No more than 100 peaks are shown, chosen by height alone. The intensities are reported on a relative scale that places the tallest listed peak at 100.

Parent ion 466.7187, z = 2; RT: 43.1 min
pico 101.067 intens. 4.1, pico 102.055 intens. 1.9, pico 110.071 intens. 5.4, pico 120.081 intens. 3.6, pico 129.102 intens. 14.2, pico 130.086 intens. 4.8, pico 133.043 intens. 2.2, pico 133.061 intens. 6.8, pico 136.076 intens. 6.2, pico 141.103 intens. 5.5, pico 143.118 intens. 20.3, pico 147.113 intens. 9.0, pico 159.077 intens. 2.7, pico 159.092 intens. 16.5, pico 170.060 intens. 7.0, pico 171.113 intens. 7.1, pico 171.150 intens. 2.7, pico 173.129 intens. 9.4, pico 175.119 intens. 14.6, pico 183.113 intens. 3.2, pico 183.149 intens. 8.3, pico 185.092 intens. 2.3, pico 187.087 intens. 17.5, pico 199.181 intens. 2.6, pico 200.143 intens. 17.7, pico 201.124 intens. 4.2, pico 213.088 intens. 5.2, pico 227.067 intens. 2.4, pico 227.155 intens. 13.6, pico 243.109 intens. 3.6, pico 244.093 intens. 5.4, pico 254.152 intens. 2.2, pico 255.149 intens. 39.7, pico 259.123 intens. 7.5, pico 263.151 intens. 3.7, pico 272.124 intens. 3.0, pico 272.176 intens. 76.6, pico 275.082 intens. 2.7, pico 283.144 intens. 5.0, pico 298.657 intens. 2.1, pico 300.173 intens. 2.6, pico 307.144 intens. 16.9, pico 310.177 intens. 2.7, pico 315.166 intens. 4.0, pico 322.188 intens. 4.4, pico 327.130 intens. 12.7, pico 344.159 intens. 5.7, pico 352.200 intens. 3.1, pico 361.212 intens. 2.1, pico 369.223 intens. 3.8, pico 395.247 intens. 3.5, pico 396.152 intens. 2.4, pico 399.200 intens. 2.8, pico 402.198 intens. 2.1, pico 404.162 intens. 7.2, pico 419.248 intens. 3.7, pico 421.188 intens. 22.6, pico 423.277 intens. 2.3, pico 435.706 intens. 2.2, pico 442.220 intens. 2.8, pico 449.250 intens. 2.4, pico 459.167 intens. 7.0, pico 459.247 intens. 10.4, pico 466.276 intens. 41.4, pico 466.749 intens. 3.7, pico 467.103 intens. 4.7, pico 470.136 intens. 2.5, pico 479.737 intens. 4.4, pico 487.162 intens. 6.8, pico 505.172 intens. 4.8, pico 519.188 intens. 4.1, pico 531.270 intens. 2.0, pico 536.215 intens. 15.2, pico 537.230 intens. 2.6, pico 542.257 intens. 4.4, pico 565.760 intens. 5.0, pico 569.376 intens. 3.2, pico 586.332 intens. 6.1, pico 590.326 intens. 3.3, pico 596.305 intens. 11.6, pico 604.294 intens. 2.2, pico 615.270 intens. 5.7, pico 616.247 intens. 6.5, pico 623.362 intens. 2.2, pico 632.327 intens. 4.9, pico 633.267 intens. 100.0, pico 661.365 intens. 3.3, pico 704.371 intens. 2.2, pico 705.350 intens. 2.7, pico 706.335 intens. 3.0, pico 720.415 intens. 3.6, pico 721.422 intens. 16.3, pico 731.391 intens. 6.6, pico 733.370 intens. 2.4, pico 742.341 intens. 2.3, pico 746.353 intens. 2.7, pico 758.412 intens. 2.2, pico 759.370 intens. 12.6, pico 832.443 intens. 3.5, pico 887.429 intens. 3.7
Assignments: [(147.113, "y1"), (307.144, "y2"), (421.188, "y3"), (536.215, "y4"), (633.267, "y5"), (746.353, "y6"), (300.173, "b2"), (129.102, "y1-H2O"), (130.086, "y1-NH3"), (404.162, "y3-NH3"), (519.188, "y4-NH3"), (616.247, "y5-NH3"), (272.176, "a2"), (327.130, "PDN internal"), (487.162, "PDNC[+57.0215] internal"), (133.043, "immonium C(cam)"), (159.092, "immonium W")]
Peptide: WIPDNC[+57.0215]K [0.99]
Molecular formula: C41H61N11O12S; Intensity explained: 39%; Backbone bonds with an ion: 6 of 6; Termini: one end was not made by the enzyme; Order not shown by the fragments: none

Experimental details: Experimental condition: organism: Cuerna striata; material: spermatostyles (pooled from several males); extract: SDS-PAGE gel slice, in-gel tryptic digest; fraction: gel slice 4. Digestion of the proteins employed trypsin. The data come from Orbitrap Fusion Lumos.